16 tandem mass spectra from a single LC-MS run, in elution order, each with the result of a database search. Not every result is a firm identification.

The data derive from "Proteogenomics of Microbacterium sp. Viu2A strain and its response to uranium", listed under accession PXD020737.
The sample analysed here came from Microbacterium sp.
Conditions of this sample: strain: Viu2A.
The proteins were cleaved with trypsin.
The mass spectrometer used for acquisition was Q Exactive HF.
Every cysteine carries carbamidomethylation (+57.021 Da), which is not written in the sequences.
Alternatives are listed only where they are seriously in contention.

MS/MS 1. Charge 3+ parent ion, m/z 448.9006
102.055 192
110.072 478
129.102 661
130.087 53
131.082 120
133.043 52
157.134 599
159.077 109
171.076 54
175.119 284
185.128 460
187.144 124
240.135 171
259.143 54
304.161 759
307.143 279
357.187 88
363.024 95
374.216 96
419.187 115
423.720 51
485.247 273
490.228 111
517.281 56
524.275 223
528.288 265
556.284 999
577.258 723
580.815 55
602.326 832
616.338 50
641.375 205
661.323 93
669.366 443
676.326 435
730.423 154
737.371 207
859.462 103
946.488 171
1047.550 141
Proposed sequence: RAEQALVSADER (confident, 99%)
Mods: none | Chemical formula: C54H93N19O21 | Theoretical neutral mass: 1343.6793 Da | Mass error: +0.5 ppm | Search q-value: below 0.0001 | Measured neutral mass: 1343.680 Da | Stretches of unproven order: R1-E3
Peak identities:
mz,ion
102.055,immonium E
131.082,internal SA-CO
159.077,internal SA
175.119,y(1)
304.161,y(2)
357.187,b(3)
419.187,y(3)
485.247,b(4)
490.228,y(4)
528.288,a(5)
556.284,b(5)
577.258,y(5)
641.375,a(6)
669.366,b(6)
676.326,y(6)
Apparently also in the isolation window: IAITSEKPQTTR (3+), giving b(2) 185.128, y(5) 602.326, y(6) 730.423, y(7) 859.462, y(8) 946.488

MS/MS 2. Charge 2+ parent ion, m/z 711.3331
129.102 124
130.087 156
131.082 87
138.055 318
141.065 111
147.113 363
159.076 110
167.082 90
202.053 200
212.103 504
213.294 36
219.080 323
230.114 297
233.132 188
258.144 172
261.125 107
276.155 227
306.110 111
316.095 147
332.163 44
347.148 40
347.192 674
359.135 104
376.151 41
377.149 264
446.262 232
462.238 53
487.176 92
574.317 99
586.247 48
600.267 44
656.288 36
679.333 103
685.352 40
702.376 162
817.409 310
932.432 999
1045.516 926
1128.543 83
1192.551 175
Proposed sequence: ASAM(+15.99)LDDQQVAEK (confident, 99%)
Mods: oxidation on M4 | Chemical formula: C57H96N16O24S | Theoretical neutral mass: 1420.6504 Da | Mass error: +0.9 ppm | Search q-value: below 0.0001 | Measured neutral mass: 1420.652 Da | Stretches of unproven order: A1-S2
Peak identities:
mz,ion
129.102,y(1)-H2O
130.087,y(1)-NH3
131.082,a(2)
141.065,b(2)-H2O
147.113,y(1)
159.076,b(2)
212.103,b(3)-H2O
219.080,internal AM(+15.99)
230.114,b(3)
233.132,internal M(+15.99)L-CO
258.144,y(2)-H2O
261.125,internal M(+15.99)L
276.155,y(2)
306.110,internal SAM(+15.99)
332.163,internal AM(+15.99)L
347.192,y(3)
359.135,b(4)-H2O
376.151,internal M(+15.99)LD
377.149,b(4)
446.262,y(4)
487.176,internal DDQQ
574.317,y(5)
656.288,b(7)-CH4SO
679.333,precursor-CH4SO 2+
685.352,y(6)-NH3
702.376,y(6)
817.409,y(7)
932.432,y(8)
1045.516,y(9)
1192.551,y(10)

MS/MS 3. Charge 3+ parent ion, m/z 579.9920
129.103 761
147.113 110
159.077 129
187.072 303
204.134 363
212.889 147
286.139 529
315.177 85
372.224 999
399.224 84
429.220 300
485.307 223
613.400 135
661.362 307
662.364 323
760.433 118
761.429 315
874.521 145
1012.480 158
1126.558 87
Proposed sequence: TGRNPQTGAEIKIPAGK (confident, 99%)
Mods: none | Chemical formula: C74H128N24O24 | Theoretical neutral mass: 1736.9533 Da | Mass error: +0.5 ppm | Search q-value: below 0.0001 | Measured neutral mass: 1736.954 Da | Stretches of unproven order: T1-G2, P5-E10, P14-A15
Peak identities:
mz,ion
129.103,y(1)-H2O
147.113,y(1)
159.077,b(2)
204.134,y(2)
315.177,b(3)
372.224,y(4)
429.220,b(4)
485.307,y(5)
613.400,y(6)
1012.480,b(10)

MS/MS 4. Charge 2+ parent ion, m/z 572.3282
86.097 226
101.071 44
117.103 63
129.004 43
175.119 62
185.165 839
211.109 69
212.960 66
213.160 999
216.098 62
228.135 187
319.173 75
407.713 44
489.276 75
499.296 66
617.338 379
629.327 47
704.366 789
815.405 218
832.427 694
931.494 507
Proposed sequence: VLVQSGAGLGSR (confident, 99%)
Mods: none | Chemical formula: C48H86N16O16 | Theoretical neutral mass: 1142.6408 Da | Mass error: +0.9 ppm | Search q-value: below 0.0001 | Measured neutral mass: 1142.642 Da | Stretches of unproven order: V1-L2, G6-A7, G8-L9, G10-S11
Peak identities:
mz,ion
86.097,immonium L/I
101.071,immonium Q
175.119,y(1)
185.165,a(2)
213.160,b(2)
216.098,internal QS
228.135,internal VQ
319.173,y(3)
407.713,y(9)-H2O 2+
489.276,y(5)
617.338,y(7)
704.366,y(8)
815.405,y(9)-NH3
832.427,y(9)
931.494,y(10)

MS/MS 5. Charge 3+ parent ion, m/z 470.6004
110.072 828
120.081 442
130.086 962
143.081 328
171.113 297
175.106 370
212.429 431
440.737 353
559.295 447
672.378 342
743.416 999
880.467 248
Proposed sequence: TTLTLHAIANAQR (probable, 90%)
Mods: none | Chemical formula: C60H104N20O19 | Theoretical neutral mass: 1408.7787 Da | Mass error: +0.5 ppm | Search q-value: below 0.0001 | Measured neutral mass: 1408.779 Da | Stretches of unproven order: T1-L5, A9-R13
Peak identities:
mz,ion
110.072,immonium H
175.106,a(2)
440.737,y(8) 2+
559.295,y(5)
672.378,y(6)
743.416,y(7)
880.467,y(8)

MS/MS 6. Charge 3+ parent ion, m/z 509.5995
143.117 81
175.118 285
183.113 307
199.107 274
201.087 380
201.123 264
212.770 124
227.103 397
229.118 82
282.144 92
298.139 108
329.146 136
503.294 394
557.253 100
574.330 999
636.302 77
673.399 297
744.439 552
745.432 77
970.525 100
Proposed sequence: EVAEQPEAVANTIR (confident, 99%)
Mods: none | Chemical formula: C64H107N19O24 | Theoretical neutral mass: 1525.7736 Da | Mass error: +2.0 ppm | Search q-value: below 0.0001 | Measured neutral mass: 1525.777 Da | Stretches of unproven order: E1-V2, A3-Q5, P6-E7, N11-I13
Peak identities:
mz,ion
175.118,y(1)
199.107,internal PE-CO
201.087,internal AE
201.123,a(2)
227.103,internal PE
229.118,b(2)
282.144,b(3)-H2O
298.139,internal PEA
329.146,internal AEQ
503.294,y(4)
557.253,b(5)
574.330,y(5)
636.302,b(6)-H2O
673.399,y(6)
744.439,y(7)
970.525,y(9)

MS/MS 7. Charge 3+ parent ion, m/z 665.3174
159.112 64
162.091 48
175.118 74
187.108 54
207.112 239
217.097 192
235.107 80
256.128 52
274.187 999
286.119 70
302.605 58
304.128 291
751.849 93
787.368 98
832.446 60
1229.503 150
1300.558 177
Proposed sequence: FSSVAGEQGSPDTWRDVR (probable, 90%)
Mods: none | Chemical formula: C85H128N26O30 | Theoretical neutral mass: 1992.9290 Da | Mass error: +0.7 ppm | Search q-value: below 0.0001 | Measured neutral mass: 1992.930 Da | Stretches of unproven order: F1-S2, S3-V4, G6-D12, T13-D16
Peak identities:
mz,ion
159.112,internal SV-CO
175.118,y(1)
187.108,internal SV
207.112,a(2)
217.097,b(2)-H2O
235.107,b(2)
274.187,y(2)
304.128,b(3)-H2O
751.849,y(13) 2+
787.368,y(14) 2+
832.446,y(6)

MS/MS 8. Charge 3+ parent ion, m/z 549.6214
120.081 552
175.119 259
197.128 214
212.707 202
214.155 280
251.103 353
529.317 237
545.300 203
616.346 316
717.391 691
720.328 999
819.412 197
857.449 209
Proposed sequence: YLRDGDPLTAEQLR (probable, 90%)
Mods: none | Chemical formula: C71H115N21O24 | Theoretical neutral mass: 1645.8424 Da | Mass error: -0.0 ppm | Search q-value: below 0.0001 | Measured neutral mass: 1645.842 Da | Stretches of unproven order: Y1-D6, P7-L8, E11-L13
Peak identities:
mz,ion
175.119,y(1)
545.300,y(4)
616.346,y(5)
717.391,y(6)
720.328,b(6)

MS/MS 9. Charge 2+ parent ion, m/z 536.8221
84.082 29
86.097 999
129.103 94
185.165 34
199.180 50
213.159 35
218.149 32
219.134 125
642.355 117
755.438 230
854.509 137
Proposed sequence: KQTNGLLVLS (probable, 90%)
Mods: none | Chemical formula: C47H85N13O15 | Theoretical neutral mass: 1071.6288 Da | Mass error: +0.8 ppm | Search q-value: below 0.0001 | Measured neutral mass: 1071.630 Da | Stretches of unproven order: K1-L6, L9-S10
Peak identities:
mz,ion
84.082,immonium K-NH3
86.097,immonium L/I
185.165,internal LV-CO
213.159,internal LV
219.134,y(2)
642.355,b(6)
755.438,b(7)
854.509,b(8)

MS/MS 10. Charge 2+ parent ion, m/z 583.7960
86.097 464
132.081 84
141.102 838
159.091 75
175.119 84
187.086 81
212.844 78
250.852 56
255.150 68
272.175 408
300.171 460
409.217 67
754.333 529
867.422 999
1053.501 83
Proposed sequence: IWLSEEYAR (confident, 99%)
Mods: none | Chemical formula: C54H79N13O16 | Theoretical neutral mass: 1165.5768 Da | Mass error: +0.6 ppm | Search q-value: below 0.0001 | Measured neutral mass: 1165.577 Da | Stretches of unproven order: S4-E6, Y7-A8
Peak identities:
mz,ion
86.097,immonium L/I
159.091,immonium W
175.119,y(1)
272.175,a(2)
300.171,b(2)
409.217,y(3)
754.333,y(6)
867.422,y(7)
1053.501,y(8)

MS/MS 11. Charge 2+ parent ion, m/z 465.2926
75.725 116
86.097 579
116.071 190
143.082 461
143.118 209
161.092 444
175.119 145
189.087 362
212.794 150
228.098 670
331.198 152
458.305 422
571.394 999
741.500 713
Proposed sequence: STGILAVLR (confident, 99%)
Mods: none | Chemical formula: C41H76N12O12 | Theoretical neutral mass: 928.5706 Da | Mass error: +0.1 ppm | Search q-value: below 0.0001 | Measured neutral mass: 928.571 Da | Stretches of unproven order: S1-T2, G3-I4, A6-L8
Peak identities:
mz,ion
86.097,immonium L/I
161.092,a(2)
175.119,y(1)
189.087,b(2)
228.098,b(3)-H2O
458.305,y(4)
571.394,y(5)
741.500,y(7)

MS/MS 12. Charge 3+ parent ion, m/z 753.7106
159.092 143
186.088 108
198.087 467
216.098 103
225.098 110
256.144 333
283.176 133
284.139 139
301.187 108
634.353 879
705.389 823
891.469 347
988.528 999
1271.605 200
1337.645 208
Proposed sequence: GTGIANAISHGYEPWAGSITTR (probable, 90%)
Mods: none | Chemical formula: C99H151N29O32 | Theoretical neutral mass: 2258.1080 Da | Mass error: +0.9 ppm | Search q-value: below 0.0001 | Measured neutral mass: 2258.110 Da | Stretches of unproven order: G1-G3, I4-H10, G11-E13, G17-R22
Peak identities:
mz,ion
159.092,immonium W
186.088,internal AN
198.087,b(3)-H2O
216.098,b(3)
225.098,internal SH
256.144,internal PW-CO
284.139,internal PW
634.353,y(6)
705.389,y(7)
891.469,y(8)
988.528,y(9)
1271.605,b(13)
1337.645,y(12)

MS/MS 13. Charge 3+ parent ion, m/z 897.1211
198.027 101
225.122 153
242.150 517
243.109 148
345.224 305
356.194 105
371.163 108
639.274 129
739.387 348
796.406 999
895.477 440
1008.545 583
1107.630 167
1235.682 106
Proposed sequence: LQNDANQLWENQQVLVGHAADVAR (probable, 90%)
Mods: none | Chemical formula: C115H181N37O38 | Theoretical neutral mass: 2688.3368 Da | Mass error: +1.7 ppm | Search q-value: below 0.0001 | Measured neutral mass: 2688.341 Da | Stretches of unproven order: L1-Q2, D4-Q12, H18-D21, V22-R24
Peak identities:
mz,ion
225.122,b(2)-NH3
242.150,b(2)
243.109,internal QN
345.224,y(3)
356.194,b(3)
639.274,b(6)-NH3
739.387,y(7)
796.406,y(8)
895.477,y(9)
1008.545,y(10)
1107.630,y(11)
1235.682,y(12)

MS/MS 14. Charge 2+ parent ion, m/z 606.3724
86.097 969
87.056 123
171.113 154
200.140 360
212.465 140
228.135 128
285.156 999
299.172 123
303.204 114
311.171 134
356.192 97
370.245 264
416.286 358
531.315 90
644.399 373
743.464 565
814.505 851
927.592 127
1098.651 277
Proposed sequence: IGNLAVLDLGVK (probable, 95%); else LGNLAVLDLGVK (unlikely, 5%)
Mods: none | Chemical formula: C55H98N14O16 | Theoretical neutral mass: 1210.7285 Da | Mass error: +1.4 ppm | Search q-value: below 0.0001 | Measured neutral mass: 1210.730 Da | Stretches of unproven order: G10-K12
Peak identities, assuming the first:
mz,ion
86.097,immonium L/I
87.056,immonium N
171.113,b(2)
200.140,internal NL-CO
228.135,internal NL
285.156,b(3)
299.172,internal NLA
303.204,y(3)
356.192,internal GNLA
416.286,y(4)
531.315,y(5)
644.399,y(6)
743.464,y(7)
814.505,y(8)
927.592,y(9)
1098.651,y(11)

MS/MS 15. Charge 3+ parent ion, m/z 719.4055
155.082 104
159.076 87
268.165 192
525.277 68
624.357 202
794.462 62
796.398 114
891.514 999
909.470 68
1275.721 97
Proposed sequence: TGVPGLWAVGDIVPGLQLAHR (probable, 90%)
Mods: none | Chemical formula: C99H158N28O26 | Theoretical neutral mass: 2155.1902 Da | Mass error: +2.1 ppm | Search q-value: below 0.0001 | Measured neutral mass: 2155.195 Da | Stretches of unproven order: T1-G2, V3-V9, G10-V13, G15-L16, Q17-R21
Peak identities:
mz,ion
155.082,internal PG
159.076,b(2)
268.165,internal PGL
624.357,y(5)
794.462,y(7)
891.514,y(8)
1275.721,y(12)

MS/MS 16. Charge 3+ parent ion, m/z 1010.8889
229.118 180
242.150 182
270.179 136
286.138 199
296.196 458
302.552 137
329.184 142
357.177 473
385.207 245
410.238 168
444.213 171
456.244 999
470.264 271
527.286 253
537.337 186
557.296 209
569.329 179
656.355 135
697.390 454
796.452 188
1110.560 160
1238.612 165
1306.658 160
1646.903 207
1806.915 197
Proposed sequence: AVVDAIGAVQTGAGDRPVEPVVLQSIDIVAA (possible, 60%)
Measured neutral mass: 3029.645 Da
Peak identities:
mz,ion
229.118,internal VE
242.150,y(3)-H2O
270.179,b(3)
286.138,internal VDA
296.196,internal PVV
329.184,internal VQT
357.177,internal DAIG
385.207,b(4)
456.244,b(5)
470.264,y(5)-H2O
537.337,internal PVVLQ
569.329,b(6)
697.390,b(8)
796.452,b(9)
1806.915,b(19)